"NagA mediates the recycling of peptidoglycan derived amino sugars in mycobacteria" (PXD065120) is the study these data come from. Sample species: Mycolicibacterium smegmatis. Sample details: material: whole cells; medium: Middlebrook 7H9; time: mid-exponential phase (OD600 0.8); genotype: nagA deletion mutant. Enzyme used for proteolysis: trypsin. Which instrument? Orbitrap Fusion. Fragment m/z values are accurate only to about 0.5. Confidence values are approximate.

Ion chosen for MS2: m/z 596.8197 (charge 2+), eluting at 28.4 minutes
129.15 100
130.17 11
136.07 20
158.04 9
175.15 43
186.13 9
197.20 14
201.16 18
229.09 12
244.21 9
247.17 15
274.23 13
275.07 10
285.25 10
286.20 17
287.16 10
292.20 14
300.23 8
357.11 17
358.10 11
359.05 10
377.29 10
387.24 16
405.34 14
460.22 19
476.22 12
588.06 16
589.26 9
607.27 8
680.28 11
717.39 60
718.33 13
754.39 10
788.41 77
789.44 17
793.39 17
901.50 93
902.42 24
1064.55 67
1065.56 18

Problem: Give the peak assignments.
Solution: 175.15 [y1], 460.22 [y4], 717.39 [y7], 788.41 [y8], 901.50 [y9], 1064.55 [y10], 292.20 [b2], 405.34 [b3], 476.22 [b4], 158.04 [y1-NH3], 286.20 [y5-H2O 2+], 274.23 [b2-H2O], 387.24 [b3-H2O], 377.29 [a3], 588.06 [prec-H2O 2+], 136.07 [immonium Y], 718.33 [y7 M+1], 789.44 [y8 M+1], 902.42 [y9 M+1], 1065.56 [y10 M+1]

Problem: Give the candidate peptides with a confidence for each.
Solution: KYLAGAEGLDR - almost certain

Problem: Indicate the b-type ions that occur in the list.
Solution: b2, b3 and b4.

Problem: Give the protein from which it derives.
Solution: EvbL (MSMEG_6750, A0R720), residues 121 to 131 (other genes whose proteins hold it: 1).

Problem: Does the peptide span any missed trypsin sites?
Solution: The number of missed sites is 1: after K1.

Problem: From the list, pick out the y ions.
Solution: y1, y4, y7, y8, y9 and y10.